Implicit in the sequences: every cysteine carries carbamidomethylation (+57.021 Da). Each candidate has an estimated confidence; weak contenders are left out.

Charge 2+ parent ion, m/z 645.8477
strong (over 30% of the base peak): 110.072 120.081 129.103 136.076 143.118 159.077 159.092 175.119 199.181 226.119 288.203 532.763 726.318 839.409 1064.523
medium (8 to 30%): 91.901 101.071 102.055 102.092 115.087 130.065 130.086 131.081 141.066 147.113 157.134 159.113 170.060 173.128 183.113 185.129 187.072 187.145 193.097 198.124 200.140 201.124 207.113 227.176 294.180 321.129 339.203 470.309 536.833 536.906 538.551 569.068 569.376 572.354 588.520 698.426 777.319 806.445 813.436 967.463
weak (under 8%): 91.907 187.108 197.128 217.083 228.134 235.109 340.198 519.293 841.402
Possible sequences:
- ILPQICYDLR | 0.99
Modified residues: only the fixed ones
Precursor mass error: +0.5 ppm
Cleavages seen: 6 of 9
Neutral mass: 1289.681 Da
Order not shown by the fragments: C6-D8
Ion assignments: 101.071 -> Q immonium; 136.076 -> Y immonium; 175.119 -> y1; 199.181 -> a2; 227.176 -> b2; 288.203 -> y2; 339.203 -> int LPQ; 532.763 -> y8++; 726.318 -> y5; 777.319 -> int PQICYD; 839.409 -> y6; 967.463 -> y7; 1064.523 -> y8

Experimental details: Protease for the digest: trypsin. Fragment spectra were generated by HCD and measured on Q Exactive HF.